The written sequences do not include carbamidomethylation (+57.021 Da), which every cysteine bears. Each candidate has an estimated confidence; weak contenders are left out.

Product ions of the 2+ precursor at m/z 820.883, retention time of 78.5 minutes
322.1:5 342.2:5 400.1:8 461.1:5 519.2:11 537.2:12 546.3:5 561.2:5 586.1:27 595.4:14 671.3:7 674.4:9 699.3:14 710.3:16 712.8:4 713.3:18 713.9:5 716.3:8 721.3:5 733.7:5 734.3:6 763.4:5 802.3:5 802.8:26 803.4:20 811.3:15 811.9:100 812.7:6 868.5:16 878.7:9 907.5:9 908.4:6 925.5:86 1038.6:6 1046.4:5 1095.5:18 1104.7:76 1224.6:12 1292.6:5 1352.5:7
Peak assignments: 561.2 -> y5, 878.7 -> y8, 1104.7 -> y10, 1292.6 -> y12, 537.2 -> b5, 519.2 -> b5-H2O, 811.9 -> precursor-H2O^2+
Ranked matches:
1. GMCSTPEPGYSLTLK, 0.90
Chemical formula: C70H113N17O24S2
Share of listed intensity explained: 35%
Bond coverage: 4 of 14
Taxon: Prymnesium parvum
Neutral mass: 1639.751 Da
Order not shown by the fragments: G1-C3, S4-T5, P6-E7, P8-Y10, S11-K15

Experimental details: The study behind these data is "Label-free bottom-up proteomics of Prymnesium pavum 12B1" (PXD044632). organism=Prymnesium parvum. Recorded for this sample: strain: 12B1; material: lyophilized cell pellet; extract: tryptic peptides (urea/SDS lysate). The peptides come from proteins digested with trypsin. Precursors were fragmented using CID; instrument: Orbitrap Fusion. MS2 resolution: low (0.5 m/z tolerance).